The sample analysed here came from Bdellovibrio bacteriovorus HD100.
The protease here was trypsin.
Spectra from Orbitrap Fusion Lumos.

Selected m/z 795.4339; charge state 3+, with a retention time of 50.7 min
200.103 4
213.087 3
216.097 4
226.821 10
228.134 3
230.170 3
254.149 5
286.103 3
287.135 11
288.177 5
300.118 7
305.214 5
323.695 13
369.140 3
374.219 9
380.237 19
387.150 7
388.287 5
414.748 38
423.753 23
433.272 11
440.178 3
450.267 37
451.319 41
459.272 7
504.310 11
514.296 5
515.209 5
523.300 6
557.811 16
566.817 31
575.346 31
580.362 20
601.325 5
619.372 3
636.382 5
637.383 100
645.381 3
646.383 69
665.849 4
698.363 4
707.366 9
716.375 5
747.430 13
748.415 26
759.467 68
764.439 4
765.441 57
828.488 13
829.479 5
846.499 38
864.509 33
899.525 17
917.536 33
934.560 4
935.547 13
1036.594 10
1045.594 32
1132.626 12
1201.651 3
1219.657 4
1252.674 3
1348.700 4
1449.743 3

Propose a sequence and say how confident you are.
(+304.21)-QAAALSAQSSETAVQGEK(+304.21), very high, 99%

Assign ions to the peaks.
internal-AQ (200.10), internal-QS (216.10), internal-VQ (228.13), internal-SAQ (287.14), cleaved tag (305.21), y4-H2O++ (374.22), y5-H2O++ (423.75), b1 (433.27), y1 (451.32), y6-H2O++ (459.27), b2 (504.31), b3 (575.35), y2 (580.36), y3-H2O (619.37), y3 (637.38), b4 (646.38), y4-H2O (747.43), y4-NH3 (748.42), b5 (759.47), y4 (765.44), b6-H2O (828.49), b6-NH3 (829.48), b6 (846.50), y5 (864.51), b7-H2O (899.53), b7 (917.54), y6 (935.55), y7 (1036.59), b8 (1045.59), b9 (1132.63), b10-H2O (1201.65), b10 (1219.66), y9 (1252.67), b11 (1348.70), b12 (1449.74)

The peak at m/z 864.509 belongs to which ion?
The peak at m/z 864.509 belongs to y5, i.e. the last 5 residues (VQGEK), charge 1+.

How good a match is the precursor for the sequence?
Taking 795.4353 as the calculated m/z, the error equals -1.7 ppm.